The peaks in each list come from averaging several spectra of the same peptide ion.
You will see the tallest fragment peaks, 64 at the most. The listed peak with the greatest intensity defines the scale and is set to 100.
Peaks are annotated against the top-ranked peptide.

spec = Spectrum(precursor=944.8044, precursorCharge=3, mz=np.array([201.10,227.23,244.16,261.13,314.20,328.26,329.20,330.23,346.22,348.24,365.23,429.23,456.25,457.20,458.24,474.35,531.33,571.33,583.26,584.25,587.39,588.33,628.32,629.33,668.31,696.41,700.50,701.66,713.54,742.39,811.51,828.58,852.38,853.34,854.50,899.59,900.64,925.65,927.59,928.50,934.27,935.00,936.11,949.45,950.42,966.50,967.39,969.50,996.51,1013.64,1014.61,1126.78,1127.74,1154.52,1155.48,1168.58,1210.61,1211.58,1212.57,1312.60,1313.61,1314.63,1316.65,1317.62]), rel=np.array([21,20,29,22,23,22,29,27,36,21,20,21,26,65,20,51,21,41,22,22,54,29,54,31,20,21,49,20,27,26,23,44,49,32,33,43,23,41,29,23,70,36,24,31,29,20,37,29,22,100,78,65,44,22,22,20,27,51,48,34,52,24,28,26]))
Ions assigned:
mz,ion
346.22,y3
474.35,y4
587.39,y5
700.50,y6
828.58,y7
899.59,y8
1013.64,y9
1126.78,y10
934.27,y17++
348.24,b3
852.38,b7
966.50,b8
967.39,b17++
201.10,y2-NH3
328.26,y3-H2O
329.20,y3-NH3
456.25,y4-H2O
811.51,y7-NH3
996.51,y9-NH3
949.45,b8-NH3
701.66,y6 isotope
853.34,b7 isotope
900.64,y8 isotope
1014.61,y9 isotope
1127.74,y10 isotope
Peptide call: ALYC[Carbamidomethyl]TENNPPFDNGLLNAQLLQQAK, probability 0.90
Modified residues: carbamidomethylation on C4; Chemical formula: C124H194N34O40S; Monoisotopic mass: 2831.3912 Da; Backbone bonds with an ion: 11 of 24; From protein: Glutamate synthase [NADPH] large chain (gltB, P09831); Protein positions: 1198-1222; Organism: Escherichia coli; Order taken from the database: A1-Y3, C4-N7, P9-L15, Q23-K25

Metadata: In terms of species, the sample is from Escherichia coli. Precursors were fragmented using HCD. Low-resolution MS/MS; allow 0.5 m/z on fragment masses.